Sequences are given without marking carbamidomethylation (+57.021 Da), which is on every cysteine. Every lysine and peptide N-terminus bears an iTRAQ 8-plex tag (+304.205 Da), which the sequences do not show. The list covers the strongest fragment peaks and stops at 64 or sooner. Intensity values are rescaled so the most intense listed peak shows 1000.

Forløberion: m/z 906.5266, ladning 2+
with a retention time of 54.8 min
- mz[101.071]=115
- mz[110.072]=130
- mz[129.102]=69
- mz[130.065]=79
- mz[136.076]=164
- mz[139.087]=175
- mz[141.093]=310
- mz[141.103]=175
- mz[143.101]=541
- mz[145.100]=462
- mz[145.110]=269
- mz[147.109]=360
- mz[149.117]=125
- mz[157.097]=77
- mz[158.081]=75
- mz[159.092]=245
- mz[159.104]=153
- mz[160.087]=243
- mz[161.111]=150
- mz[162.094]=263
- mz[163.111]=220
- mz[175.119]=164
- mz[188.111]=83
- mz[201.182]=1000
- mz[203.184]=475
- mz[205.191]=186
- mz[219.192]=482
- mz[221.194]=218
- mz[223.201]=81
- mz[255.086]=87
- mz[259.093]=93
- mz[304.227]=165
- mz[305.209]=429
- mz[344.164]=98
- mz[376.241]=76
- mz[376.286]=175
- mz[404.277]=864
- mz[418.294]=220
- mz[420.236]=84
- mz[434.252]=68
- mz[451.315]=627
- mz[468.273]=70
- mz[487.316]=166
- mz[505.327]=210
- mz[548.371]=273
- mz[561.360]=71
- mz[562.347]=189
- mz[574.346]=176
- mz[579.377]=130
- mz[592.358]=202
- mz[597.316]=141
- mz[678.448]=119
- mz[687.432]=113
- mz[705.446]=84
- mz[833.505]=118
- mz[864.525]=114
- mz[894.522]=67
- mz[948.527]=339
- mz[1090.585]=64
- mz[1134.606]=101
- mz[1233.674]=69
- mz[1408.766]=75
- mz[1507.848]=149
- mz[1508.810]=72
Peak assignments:
  451.315 y1
  579.377 y2
  678.448 y3
  864.525 y4
  1408.766 y9
  404.277 b1
  505.327 b2
  592.358 b3
  705.446 b4
  833.505 b5
  948.527 b6
  1134.606 b7
  1233.674 b8
  562.347 y2-NH3
  1090.585 y6-NH3
  487.316 b2-H2O
  574.346 b3-H2O
  687.432 b4-H2O
  376.286 a1
  101.071 Q immonium
  159.092 W immonium
  305.209 tag ion
Matches:
#1 VTSIQDWVQK | firm, 99%
PTMs: only the fixed ones
Molecular formula: C68[13C]14H134N20[15N]2O23
Bonds covered: 9 of 9
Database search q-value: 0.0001
Taxon: Homo sapiens
Observed mass: 1811.039 Da

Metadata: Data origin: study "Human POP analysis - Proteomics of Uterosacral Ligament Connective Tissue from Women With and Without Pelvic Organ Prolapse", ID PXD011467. In terms of species, the sample is from Homo sapiens. Sample conditions: material: uterosacral ligament connective tissue. The protease here was trypsin. Acquisition instrument: Q Exactive.